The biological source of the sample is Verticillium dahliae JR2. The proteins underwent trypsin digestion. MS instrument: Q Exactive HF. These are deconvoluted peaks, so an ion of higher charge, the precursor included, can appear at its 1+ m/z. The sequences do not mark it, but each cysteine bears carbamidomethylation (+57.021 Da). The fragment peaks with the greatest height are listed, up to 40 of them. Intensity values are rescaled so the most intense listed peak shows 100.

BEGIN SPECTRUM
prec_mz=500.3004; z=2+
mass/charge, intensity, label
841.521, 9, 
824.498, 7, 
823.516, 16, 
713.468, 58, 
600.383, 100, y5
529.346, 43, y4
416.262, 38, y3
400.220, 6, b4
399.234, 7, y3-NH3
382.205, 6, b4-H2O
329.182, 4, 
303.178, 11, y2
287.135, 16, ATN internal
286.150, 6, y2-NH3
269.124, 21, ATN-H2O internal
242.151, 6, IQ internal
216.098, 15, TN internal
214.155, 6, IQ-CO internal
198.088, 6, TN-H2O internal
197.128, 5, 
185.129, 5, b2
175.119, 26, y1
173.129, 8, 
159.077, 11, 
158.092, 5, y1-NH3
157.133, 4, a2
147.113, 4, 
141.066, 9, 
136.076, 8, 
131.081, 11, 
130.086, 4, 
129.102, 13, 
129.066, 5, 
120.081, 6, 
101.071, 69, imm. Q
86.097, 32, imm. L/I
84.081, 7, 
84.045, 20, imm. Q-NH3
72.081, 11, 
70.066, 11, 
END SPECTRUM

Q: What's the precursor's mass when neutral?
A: M = (m/z − 1.00728) × 2 = 998.586 Da.

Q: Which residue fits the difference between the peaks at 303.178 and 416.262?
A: Measured gap 113.084 versus residue mass 113.084: a match to leucine or isoleucine (L/I).

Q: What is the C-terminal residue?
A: Residue: arginine (R).

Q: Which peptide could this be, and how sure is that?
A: IATNALIQR
Posterior probability: 0.99
Alternative assignments: none close

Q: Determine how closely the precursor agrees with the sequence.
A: m/z calculated: 500.3009. Resulting error: -1.0 ppm.

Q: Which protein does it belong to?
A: Uncharacterized protein (BJF96_g3231, A0AA45ANF0), residues 16 to 24; it is shared, with other genes numbering 1.